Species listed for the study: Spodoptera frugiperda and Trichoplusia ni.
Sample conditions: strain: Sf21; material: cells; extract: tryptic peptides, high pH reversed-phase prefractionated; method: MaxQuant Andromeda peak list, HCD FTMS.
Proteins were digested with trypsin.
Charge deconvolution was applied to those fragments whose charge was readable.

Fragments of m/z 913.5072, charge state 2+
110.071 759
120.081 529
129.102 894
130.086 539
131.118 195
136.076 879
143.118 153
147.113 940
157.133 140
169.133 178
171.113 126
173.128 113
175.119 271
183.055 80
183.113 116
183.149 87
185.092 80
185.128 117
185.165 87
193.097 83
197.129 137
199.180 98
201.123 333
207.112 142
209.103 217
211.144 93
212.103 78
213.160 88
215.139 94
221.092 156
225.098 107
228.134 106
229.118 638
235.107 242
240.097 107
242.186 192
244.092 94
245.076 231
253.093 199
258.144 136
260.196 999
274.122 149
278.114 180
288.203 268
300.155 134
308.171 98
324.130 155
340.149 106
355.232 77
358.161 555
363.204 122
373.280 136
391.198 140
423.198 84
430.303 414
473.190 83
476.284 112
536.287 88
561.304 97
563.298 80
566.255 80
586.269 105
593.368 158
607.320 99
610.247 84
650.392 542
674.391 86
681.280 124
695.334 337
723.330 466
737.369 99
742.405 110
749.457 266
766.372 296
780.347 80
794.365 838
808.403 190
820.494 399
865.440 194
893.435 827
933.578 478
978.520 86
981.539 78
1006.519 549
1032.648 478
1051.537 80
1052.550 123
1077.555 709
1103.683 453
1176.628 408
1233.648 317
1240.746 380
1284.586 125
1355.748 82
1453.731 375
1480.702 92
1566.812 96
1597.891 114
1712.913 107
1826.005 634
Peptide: IDELDHAVLAVGYGILK
Certainty: favoured
Other candidates: VEELDHAVLAVGYGILK [outside chance]
Measured neutral mass: 1825.000 Da
What each peak is for the first candidate:
  110.07 imm(H)
  129.10 y1-H2O
  130.09 y1-NH3
  136.08 imm(Y)
  143.12 AV-CO internal
  147.11 y1
  157.13 LA-CO internal
  171.11 AV internal
  185.13 LA internal
  185.17 VL-CO internal
  193.10 GY-CO internal
  201.12 a2
  209.10 HA internal
  213.16 VL internal
  221.09 GY internal
  225.10 DH-CO internal
  228.13 AVG internal
  229.12 b2
  242.19 y2-H2O
  245.08 DE internal
  253.09 DH internal
  260.20 y2
  278.11 GYG internal
  308.17 HAV internal
  324.13 DHA internal
  340.15 b3-H2O
  355.23 AVLA internal
  358.16 b3
  373.28 y3
  391.20 AVGY internal
  423.20 DHAV internal
  430.30 y4
  473.19 DELD internal
  586.27 b5
  593.37 y5
  650.39 y6
  695.33 a6
  723.33 b6
  749.46 y7
  766.37 a7
  794.37 b7
  820.49 y8
  865.44 a8
  893.44 b8
  933.58 y9
  978.52 a9
  1006.52 b9
  1032.65 y10
  1077.56 b10
  1103.68 y11
  1176.63 b11
  1233.65 b12
  1240.75 y12
  1453.73 b14
  1566.81 b15
  1597.89 y15
  1712.91 y16
  1826.01 precursor